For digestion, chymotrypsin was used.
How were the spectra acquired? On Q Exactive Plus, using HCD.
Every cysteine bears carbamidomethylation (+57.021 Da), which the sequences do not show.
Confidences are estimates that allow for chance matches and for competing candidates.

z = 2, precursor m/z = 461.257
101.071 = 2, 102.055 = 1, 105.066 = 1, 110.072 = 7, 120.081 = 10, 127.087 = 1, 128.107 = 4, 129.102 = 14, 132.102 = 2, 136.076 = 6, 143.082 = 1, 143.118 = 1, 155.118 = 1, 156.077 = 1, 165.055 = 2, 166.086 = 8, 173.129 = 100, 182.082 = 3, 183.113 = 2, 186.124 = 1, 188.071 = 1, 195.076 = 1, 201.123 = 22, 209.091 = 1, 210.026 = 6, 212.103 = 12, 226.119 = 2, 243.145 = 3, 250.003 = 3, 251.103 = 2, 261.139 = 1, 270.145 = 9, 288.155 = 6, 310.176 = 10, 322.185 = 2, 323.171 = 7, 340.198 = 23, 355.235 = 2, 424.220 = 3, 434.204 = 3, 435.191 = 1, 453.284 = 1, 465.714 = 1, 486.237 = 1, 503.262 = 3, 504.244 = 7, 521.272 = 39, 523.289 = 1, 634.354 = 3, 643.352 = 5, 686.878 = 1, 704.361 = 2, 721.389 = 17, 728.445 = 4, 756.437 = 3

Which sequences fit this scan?
SISLPNKY, probability 0.99

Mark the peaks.
173.13 is a2, 521.27 is y4, 340.20 is internal PNK, 201.12 is b2, 721.39 is y6, 212.10 is internal PN, 310.18 is y2, 270.15 is b3-H2O, 504.24 is y4-NH3, 136.08 is imm(Y), 288.16 is b3, 243.15 is internal NK, 634.35 is y5, 503.26 is y4-H2O, 424.22 is y3, 182.08 is y1, 183.11 is b2-H2O, 704.36 is y6-NH3, 453.28 is internal LPNK, 261.14 is y4++

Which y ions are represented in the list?
y1, y2, y3, y4, y5 and y6.

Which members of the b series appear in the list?
b2 and b3.

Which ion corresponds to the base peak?
m/z: 173.129 | Ion: a2 | Description: the first 2 residues (SI), charge 1+, minus CO

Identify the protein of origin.
Very-long-chain (3R)-3-hydroxyacyl-CoA dehydratase 2 (HACD2, Q6Y1H2), residues 201 to 208.